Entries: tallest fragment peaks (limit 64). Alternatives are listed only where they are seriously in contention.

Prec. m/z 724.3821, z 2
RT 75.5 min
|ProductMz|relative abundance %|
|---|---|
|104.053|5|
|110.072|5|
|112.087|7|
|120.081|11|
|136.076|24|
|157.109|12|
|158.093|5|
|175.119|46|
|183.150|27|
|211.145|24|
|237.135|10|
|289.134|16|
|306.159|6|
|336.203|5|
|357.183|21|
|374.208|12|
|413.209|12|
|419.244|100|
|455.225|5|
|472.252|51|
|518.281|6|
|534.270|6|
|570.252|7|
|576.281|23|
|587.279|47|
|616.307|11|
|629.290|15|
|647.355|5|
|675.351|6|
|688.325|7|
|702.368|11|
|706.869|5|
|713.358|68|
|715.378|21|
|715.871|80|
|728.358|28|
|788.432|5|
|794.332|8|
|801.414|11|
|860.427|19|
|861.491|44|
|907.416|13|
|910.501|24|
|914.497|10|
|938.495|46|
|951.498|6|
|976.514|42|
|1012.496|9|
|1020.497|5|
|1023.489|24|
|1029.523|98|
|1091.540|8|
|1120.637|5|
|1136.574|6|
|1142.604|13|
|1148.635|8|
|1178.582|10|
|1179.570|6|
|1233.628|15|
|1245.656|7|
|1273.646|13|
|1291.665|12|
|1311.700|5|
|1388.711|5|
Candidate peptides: {"RLSDDTLLDIMR": 0.99}
Formula: C60H106N18O21S
Precursor error: -0.3 ppm
Matched intensity: 57%
Fragment matches:
- 175.12: y1
- 306.16: y2
- 419.24: y3
- 534.27: y4
- 647.36: y5
- 861.49: y7
- 976.51: y8
- 1091.54: y9
- 1178.58: y10
- 1291.67: y11
- 472.25: b4
- 587.28: b5
- 688.33: b6
- 801.41: b7
- 914.50: b8
- 1029.52: b9
- 1142.60: b10
- 1273.65: b11
- 157.11: y1-H2O
- 158.09: y1-NH3
- 289.13: y2-NH3
- 455.23: b4-NH3
- 570.25: b5-NH3
- 1012.50: b9-NH3
- 1245.66: a11
- 715.38: parent-H2O²⁺
- 715.87: parent-NH3²⁺
- 104.05: imm. M
- 112.09: imm. R-NH3
Probable co-eluting peptide: VHPSEDEILAQYLVPATC(cam)K, 3+, precursor 724.03. Ions: b2 237.14, y5 576.28, y6 675.35, y7 788.43, b7 794.33, b8 907.42, y8 951.50, b9 1020.50

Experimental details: Sample source (organism): Homo sapiens. Sample conditions: material: kidney tissue; method: LC-MS/MS, Q Exactive HF. Dissociation method: HCD.